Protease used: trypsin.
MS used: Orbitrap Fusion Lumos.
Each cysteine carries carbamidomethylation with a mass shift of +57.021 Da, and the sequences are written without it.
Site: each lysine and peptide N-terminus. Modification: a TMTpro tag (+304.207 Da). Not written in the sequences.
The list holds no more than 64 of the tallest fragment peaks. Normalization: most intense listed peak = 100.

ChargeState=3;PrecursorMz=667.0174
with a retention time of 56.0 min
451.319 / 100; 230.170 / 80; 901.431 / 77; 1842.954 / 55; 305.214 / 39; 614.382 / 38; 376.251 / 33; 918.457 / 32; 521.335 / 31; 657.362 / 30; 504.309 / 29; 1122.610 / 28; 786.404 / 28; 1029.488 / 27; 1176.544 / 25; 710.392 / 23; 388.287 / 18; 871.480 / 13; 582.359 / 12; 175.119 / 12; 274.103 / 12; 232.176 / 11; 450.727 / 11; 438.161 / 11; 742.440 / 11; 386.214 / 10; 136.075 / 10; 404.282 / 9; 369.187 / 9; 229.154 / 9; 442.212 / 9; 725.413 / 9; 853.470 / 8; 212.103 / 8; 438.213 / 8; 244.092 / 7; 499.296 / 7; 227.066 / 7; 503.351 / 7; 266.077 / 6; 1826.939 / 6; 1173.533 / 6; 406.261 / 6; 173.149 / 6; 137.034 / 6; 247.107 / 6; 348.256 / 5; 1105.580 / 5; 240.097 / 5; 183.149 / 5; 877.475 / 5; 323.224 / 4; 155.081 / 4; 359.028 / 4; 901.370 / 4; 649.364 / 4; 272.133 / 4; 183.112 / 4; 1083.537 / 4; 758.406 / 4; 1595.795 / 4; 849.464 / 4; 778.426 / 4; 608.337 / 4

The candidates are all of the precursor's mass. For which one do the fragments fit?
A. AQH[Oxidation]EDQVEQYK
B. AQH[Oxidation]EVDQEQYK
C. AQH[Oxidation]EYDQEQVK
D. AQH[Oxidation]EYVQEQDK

A, which is AQH[Oxidation]EDQVEQYK.

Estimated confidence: 0.90
What each peak is: 136.075 imm Y, 244.092 internal DQ, 305.214 intact tag, 348.256 a1, 376.251 b1, 442.212 b5-H2O++, 451.319 y1, 504.309 b2, 614.382 y2, 657.362 b3, 725.413 y3-NH3, 742.440 y3, 758.406 a4, 786.404 b4, 853.470 y4-H2O, 871.480 y4, 901.431 b5, 1029.488 b6